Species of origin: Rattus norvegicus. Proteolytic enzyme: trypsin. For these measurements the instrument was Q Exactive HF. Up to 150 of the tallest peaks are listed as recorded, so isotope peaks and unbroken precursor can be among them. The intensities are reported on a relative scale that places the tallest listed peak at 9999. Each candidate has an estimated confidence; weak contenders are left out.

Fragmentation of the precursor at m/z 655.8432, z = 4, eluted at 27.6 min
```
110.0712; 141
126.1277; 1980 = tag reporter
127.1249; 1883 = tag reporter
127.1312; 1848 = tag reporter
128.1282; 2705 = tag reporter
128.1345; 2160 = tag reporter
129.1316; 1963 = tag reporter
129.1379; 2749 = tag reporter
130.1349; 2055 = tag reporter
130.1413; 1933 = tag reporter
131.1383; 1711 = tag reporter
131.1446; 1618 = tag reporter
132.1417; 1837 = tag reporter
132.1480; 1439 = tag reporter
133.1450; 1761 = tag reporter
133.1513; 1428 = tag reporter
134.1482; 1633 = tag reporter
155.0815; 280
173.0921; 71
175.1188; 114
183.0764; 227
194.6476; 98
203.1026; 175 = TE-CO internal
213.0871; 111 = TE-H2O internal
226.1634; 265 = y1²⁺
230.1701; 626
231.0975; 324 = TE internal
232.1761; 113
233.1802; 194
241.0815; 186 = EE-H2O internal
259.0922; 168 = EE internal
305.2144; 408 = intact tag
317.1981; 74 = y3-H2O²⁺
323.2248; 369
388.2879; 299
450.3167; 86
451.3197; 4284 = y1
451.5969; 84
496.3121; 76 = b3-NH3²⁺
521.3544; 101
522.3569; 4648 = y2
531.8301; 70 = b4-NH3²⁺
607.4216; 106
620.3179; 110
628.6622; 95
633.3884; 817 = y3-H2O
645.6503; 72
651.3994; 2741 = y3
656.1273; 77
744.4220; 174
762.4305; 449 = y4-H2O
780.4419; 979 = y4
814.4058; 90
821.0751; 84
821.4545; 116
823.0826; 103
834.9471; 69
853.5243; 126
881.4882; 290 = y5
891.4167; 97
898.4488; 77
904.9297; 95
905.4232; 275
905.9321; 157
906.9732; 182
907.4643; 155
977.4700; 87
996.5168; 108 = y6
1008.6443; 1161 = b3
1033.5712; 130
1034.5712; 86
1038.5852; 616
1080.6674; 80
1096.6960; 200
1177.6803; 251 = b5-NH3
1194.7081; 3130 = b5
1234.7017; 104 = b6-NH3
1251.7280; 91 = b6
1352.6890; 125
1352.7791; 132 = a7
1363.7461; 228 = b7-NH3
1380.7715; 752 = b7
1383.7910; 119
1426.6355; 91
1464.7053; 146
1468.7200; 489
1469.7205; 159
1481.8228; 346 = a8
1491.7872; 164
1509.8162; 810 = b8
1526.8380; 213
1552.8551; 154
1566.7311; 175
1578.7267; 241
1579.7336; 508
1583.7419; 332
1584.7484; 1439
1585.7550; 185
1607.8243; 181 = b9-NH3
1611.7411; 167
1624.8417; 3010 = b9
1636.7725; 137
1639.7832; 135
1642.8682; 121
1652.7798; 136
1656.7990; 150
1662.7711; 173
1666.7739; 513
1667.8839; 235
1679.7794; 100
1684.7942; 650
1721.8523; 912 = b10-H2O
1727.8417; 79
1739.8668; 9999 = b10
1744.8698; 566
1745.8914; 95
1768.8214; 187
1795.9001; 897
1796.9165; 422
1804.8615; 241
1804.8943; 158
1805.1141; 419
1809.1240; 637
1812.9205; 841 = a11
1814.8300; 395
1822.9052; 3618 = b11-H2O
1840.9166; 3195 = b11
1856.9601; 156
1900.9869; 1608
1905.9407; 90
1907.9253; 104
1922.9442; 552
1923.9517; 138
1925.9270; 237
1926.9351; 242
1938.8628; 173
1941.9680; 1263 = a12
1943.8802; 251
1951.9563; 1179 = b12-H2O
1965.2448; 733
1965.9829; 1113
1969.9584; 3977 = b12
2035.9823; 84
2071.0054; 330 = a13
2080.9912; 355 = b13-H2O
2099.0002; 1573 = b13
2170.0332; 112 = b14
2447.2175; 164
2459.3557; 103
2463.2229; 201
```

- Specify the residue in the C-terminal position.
  Lysine (K)

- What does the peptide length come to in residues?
  15 residues in total.

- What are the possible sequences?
  [TMTpro]-RK[TMTpro]DADGEEDDTEEAK[TMTpro] 0.99

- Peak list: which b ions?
  b3, b5, b6, b7, b8, b9, b10, b11, b12, b13 and b14.

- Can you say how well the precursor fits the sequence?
  Since the calculated m/z is 655.8434, the error works out to -0.3 ppm.

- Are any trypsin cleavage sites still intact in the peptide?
  The peptide has 2, after R1 and K2.

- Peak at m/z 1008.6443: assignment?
  The peak at m/z 1008.6443 is b3: the first 3 residues (RKD), charge 1+.